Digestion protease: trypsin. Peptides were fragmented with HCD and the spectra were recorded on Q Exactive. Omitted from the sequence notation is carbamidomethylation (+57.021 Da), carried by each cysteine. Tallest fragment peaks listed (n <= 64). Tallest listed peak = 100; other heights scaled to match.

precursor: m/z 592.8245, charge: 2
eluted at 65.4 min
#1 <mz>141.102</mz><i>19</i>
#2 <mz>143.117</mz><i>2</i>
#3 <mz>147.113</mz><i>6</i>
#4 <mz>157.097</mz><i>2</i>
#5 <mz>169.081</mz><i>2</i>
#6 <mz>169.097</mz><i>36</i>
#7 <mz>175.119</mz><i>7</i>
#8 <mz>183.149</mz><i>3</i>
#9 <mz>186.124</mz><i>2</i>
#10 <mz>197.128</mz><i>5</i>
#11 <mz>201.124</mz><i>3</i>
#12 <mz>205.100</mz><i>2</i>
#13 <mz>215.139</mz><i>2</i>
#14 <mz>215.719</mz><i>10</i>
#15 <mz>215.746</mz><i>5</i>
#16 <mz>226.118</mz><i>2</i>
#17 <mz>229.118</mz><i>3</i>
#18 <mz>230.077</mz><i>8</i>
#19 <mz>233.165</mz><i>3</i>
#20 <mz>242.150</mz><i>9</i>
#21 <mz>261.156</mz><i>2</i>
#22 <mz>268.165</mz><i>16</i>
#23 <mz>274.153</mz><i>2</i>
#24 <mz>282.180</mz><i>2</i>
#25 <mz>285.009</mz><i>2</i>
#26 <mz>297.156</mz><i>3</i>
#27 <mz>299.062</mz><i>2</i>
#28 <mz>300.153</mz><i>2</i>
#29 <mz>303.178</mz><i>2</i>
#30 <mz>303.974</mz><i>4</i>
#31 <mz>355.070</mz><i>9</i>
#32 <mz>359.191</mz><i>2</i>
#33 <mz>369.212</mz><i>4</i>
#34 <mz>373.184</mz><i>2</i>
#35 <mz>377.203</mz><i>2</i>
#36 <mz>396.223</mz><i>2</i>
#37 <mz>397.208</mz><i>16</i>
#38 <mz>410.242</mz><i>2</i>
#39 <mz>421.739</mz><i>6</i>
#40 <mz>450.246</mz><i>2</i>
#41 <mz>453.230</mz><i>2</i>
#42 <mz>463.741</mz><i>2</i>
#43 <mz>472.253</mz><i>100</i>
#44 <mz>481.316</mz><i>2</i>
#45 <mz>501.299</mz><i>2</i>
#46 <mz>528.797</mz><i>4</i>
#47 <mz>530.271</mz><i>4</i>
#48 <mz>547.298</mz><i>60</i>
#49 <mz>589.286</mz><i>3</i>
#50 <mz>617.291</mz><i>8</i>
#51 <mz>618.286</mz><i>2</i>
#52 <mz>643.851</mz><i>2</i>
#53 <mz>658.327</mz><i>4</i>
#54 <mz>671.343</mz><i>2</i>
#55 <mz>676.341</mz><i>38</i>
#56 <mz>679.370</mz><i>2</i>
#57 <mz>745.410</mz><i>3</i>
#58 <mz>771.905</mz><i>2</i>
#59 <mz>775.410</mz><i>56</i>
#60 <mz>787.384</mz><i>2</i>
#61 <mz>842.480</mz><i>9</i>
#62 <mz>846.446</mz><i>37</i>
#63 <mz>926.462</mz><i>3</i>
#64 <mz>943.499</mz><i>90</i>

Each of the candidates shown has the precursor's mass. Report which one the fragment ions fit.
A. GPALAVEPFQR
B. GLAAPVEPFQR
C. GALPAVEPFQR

C
Count of matched b and y ions: 9 for A, 10 for B and 12 for C.

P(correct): 0.99
Annotated peaks: 141.102: internal-PA-CO; 169.097: internal-PA; 175.119: y1; 201.124: internal-VE-CO; 229.118: internal-VE; 242.150: b3; 268.165: internal-PAV; 282.180: internal-ALP; 300.153: internal-AVE; 303.178: y2; 397.208: internal-PAVE; 410.242: b5; 450.246: y3; 463.741: y8-NH3^2+; 472.253: y8^2+; 528.797: y9^2+; 530.271: y4-NH3; 547.298: y4; 658.327: y5-H2O; 676.341: y5; 775.410: y6; 846.446: y7; 943.499: y8